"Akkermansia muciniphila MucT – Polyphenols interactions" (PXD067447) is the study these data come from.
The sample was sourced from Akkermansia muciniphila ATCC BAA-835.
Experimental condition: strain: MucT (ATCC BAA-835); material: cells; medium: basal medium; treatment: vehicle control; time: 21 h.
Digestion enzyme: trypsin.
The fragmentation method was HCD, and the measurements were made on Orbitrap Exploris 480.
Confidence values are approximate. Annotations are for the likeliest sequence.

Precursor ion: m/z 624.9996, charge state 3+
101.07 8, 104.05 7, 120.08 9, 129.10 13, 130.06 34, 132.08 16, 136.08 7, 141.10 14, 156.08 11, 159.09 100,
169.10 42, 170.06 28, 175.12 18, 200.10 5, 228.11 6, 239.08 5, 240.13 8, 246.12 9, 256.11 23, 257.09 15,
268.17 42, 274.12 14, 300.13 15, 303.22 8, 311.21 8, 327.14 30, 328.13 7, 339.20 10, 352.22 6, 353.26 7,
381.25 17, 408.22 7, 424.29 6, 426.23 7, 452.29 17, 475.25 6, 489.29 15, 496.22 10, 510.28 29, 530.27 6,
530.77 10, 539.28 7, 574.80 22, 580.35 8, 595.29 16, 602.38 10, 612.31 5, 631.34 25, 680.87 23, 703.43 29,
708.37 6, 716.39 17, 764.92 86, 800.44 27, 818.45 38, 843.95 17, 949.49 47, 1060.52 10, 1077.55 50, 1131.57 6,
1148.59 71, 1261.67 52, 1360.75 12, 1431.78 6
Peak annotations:
159.09  imm W
764.92  y13++
1148.59  y9
1261.67  y10
1077.55  y8
949.49  y7
268.17  int PAV
169.10  int AP
818.45  y6
327.14  b3-H2O
510.28  y13+++
703.43  y5
800.44  y14++
631.34  y10++
680.87  y11++
256.11  b2-H2O
574.80  y9++
175.12  y1
843.95  y15++
716.39  y12++
452.29  int PAVLA
381.25  int PAVL
489.29  y3
274.12  b2
141.10  int AP-CO
1360.75  y11
530.77  y8-NH3++
339.20  int APAV
602.38  y4
1060.52  y8-NH3
246.12  a2
240.13  int APA
580.35  int PAVLAQ
303.22  y2
101.07  imm Q
104.05  imm M
539.28  y8++
1431.78  y12
352.22  y5++
530.27  y8-H2O++
475.25  y7++
1131.57  y9-NH3
200.10  int AQ
612.31  b6
Hits:
1. WSAPAVLAQMDTLWKR, probability 0.99
Mods: none
Chemical formula: C86H133N23O22S
Calculated monoisotopic mass: 1871.9716 Da
Precursor error: +2.9 ppm
Matched intensity: 81%
Bond coverage: 15 of 15
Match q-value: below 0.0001
From protein: Tetratricopeptide TPR_2 repeat protein (Amuc_0544, B2UP12)
Location: 980-995
Protein's organism: Akkermansia muciniphila